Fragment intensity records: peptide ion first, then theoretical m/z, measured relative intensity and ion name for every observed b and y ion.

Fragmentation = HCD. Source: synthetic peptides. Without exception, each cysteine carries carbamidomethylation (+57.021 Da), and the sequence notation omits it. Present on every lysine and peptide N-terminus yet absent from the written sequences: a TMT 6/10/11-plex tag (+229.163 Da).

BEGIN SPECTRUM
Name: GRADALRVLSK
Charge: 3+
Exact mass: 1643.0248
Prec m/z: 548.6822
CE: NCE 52
  peak_mz Abundance annotation
  222.150     0.188      b2++
  287.192     0.188        b1
  315.182     1.000      b4++
  350.701     0.125      b5++
  376.276     0.550        y1
  407.243     0.075      b6++
  416.284     0.038      y5++
  443.293     0.200        b2
  463.308     0.775        y2
  485.293     0.088      b7++
  508.345     0.137      y7++
  514.330     0.125        b3
  534.827     0.025      b8++
  576.392     0.462        y3
  601.377     0.025      y9++
  629.357     0.438        b4
  634.885     0.038     b10++
  675.460     0.162        y4
  700.394     0.088        b5
  813.478     0.162        b6
END SPECTRUM

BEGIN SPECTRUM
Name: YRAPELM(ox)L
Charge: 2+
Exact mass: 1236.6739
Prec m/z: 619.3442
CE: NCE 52
  peak_mz Abundance annotation
  132.102     0.250        y1
  279.137     0.083        y2
  359.216     0.250      b4++
  393.234     0.694        b1
  423.231     0.167      y7++
  423.737     1.000      b5++
  480.279     0.083      b6++
  549.335     0.333        b2
  620.372     0.056        b3
  689.354     0.194        y6
  717.424     0.056        b4
  846.467     0.333        b5
END SPECTRUM

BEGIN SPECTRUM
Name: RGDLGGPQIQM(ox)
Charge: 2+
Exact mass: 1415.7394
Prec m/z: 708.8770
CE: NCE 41
  peak_mz Abundance annotation
  166.053     0.140        y1
  294.112     0.040        y2
  364.716     0.050      b5++
  386.271     0.070        b1
  393.227     0.220      b6++
  441.753     0.350      b7++
  443.293     0.030        b2
  505.783     1.000      b8++
  558.320     0.290        b3
  562.325     0.090      b9++
  626.354     0.060     b10++
  671.404     0.040        b4
  728.425     0.100        b5
  785.447     0.320        b6
  882.500     0.100        b7
 1010.558     0.390        b8
 1123.642     0.040        b9
END SPECTRUM

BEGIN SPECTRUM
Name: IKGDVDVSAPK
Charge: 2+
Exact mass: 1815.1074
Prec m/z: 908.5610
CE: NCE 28
  peak_mz Abundance annotation
  343.254     0.100        b1
  376.276     0.090        y1
  473.328     1.000        y2
  543.832     0.090      b6++
  544.366     0.140        y3
  593.366     0.030      b7++
  631.398     0.150        y4
  636.882     0.080      b8++
  672.400     0.070      b9++
  700.512     0.150        b2
  720.927     0.010     b10++
  730.466     0.330        y5
  737.438     0.120     y10++
  757.534     0.040        b3
  845.493     0.060        y6
  872.561     0.360        b4
  944.561     0.160        y7
  971.629     0.050        b5
 1059.588     0.030        y8
 1086.656     0.570        b6
 1116.610     0.110        y9
 1185.724     0.160        b7
 1272.756     0.240        b8
 1343.793     0.340        b9
 1440.846     0.020       b10
 1473.868     0.080       y10
END SPECTRUM

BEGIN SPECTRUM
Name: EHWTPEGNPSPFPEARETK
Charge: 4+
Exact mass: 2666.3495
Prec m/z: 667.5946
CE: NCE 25
  peak_mz Abundance annotation
  341.679     0.110      b3++
  376.276     0.060        y1
  392.203     0.380      b4++
  417.256     0.120      y5++
  435.245     0.070     y9+++
  440.729     0.020      b5++
  496.272     0.100        b2
  496.607     0.220    y11+++
  505.251     0.120      b6++
  530.303     0.060      y7++
  533.761     0.080      b7++
  534.621     0.030    y12+++
  590.783     0.410      b8++
  603.838     0.030      y8++
  628.993     0.980    y15+++
  639.309     0.060      b9++
  652.364     0.760      y9++
  662.676     0.080    y16+++
  682.351     0.110        b3
  682.825     0.170     b10++
  695.880     0.130     y10++
  724.702     0.020    y17+++
  744.406     1.000     y11++
  783.399     0.660        b4
  801.428     0.100     y12++
  829.939     0.290     y13++
  894.460     0.070     y14++
  942.986     0.480     y15++
  993.510     0.030     y16++
 1009.494     0.020        b6
 1066.516     0.050        b7
 1180.558     0.140        b8
END SPECTRUM

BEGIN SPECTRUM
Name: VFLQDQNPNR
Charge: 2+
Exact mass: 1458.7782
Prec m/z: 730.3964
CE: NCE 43
  peak_mz Abundance annotation
  175.119     0.570        y1
  289.162     0.040        y2
  329.239     0.980        b1
  386.215     0.520        y3
  476.307     0.840        b2
  500.258     0.140        y4
  589.391     0.480        b3
  628.316     1.000        y5
  717.450     0.220        b4
  743.343     0.080        y6
  832.477     0.460        b5
  871.402     0.080        y7
  960.535     0.110        b6
  984.486     0.120        y8
 1074.578     0.080        b7
 1131.554     0.240        y9
END SPECTRUM

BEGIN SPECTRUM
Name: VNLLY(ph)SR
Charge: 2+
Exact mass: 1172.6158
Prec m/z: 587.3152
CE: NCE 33
  peak_mz Abundance annotation
  175.119     0.860        y1
  262.151     0.150        y2
  329.239     0.920        b1
  443.282     0.500        b2
  505.181     0.240        y3
  556.366     0.610        b3
  618.265     0.260        y4
  669.450     1.000        b4
  731.349     0.240        y5
  845.392     0.780        y6
  912.479     0.340        b5
  999.511     0.270        b6
END SPECTRUM